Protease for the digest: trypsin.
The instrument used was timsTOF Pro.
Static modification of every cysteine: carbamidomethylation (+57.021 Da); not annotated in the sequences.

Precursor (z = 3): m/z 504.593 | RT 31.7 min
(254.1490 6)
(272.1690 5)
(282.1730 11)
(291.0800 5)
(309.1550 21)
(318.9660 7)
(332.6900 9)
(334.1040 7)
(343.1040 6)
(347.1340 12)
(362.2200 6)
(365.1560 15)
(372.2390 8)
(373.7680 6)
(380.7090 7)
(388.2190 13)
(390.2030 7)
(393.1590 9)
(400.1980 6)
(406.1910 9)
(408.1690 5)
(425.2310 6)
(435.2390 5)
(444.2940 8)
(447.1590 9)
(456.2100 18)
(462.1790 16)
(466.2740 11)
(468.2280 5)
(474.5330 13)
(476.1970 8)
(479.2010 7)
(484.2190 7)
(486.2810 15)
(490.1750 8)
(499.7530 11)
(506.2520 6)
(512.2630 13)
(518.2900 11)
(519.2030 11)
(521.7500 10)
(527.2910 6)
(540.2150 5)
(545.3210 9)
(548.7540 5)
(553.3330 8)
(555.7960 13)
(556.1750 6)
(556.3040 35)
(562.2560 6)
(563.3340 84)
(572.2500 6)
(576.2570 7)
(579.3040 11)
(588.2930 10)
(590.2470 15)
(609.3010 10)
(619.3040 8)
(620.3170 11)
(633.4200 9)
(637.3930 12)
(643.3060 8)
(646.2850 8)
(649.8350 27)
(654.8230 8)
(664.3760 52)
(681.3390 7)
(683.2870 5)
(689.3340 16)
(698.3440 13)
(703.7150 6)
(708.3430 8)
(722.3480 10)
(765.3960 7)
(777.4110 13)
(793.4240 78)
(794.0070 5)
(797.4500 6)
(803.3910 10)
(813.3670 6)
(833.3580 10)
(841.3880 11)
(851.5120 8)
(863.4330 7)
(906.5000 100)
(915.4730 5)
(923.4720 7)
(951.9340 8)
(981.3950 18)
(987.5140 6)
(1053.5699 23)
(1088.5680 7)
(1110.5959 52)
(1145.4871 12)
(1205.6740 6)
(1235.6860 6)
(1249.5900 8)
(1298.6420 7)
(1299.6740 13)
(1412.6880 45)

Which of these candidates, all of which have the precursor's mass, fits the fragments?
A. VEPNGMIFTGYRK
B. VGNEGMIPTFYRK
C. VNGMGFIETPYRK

Candidate C.

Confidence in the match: high, 99%
Marked peaks: 466.27: y3 | 563.33: y4 | 282.17: y4^2 | 664.38: y5 | 332.69: y5^2 | 793.42: y6 | 906.50: y7 | 1053.57: y8 | 527.29: y8^2 | 1110.60: y9 | 555.80: y9^2 | 1298.64: y11 | 649.84: y11^2 | 1412.69: y12 | 545.32: y4-H2O | 518.29: y8-H2O^2 | 698.34: y12-NH3^2 | 390.20: int(FIE) | 393.16: int(GMGF)